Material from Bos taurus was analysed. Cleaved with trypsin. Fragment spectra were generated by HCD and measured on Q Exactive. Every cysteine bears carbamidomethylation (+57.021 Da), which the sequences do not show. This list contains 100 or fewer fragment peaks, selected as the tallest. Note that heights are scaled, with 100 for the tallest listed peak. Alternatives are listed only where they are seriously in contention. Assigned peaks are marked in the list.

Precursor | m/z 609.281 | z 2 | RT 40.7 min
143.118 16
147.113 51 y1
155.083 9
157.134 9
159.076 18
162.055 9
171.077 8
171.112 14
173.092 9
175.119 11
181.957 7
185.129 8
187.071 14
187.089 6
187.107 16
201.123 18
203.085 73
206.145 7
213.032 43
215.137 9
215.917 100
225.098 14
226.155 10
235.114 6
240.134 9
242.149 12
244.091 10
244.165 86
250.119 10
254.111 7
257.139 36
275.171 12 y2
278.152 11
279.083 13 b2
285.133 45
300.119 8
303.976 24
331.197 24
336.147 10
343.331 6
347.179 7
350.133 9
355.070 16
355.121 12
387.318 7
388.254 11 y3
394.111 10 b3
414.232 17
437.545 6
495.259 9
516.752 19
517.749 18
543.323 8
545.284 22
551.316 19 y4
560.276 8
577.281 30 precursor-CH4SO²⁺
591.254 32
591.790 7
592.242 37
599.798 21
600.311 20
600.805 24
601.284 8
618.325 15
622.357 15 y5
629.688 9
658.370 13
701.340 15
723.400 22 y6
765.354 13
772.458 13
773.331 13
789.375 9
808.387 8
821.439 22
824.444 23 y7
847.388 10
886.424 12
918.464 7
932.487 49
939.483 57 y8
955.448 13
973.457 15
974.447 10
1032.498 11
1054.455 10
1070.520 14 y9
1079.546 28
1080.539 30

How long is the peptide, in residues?
Residues: 10.

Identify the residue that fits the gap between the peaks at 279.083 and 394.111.
Here the gap is 115.028, a match for aspartate (D) with its residue mass of 115.027.

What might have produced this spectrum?
1. M[Oxidation]MDTTAYLQK, fairly high, 90%
2. MM[Oxidation]DTTAYLQK, very low, 5%
Probably mixed in: HFCGGTLISPK, charge 2, m/z 608.81; its peaks: y2 244.165, b2 285.133, y3 331.197, y8 772.458, b8 886.424, y9 932.487, b9 973.457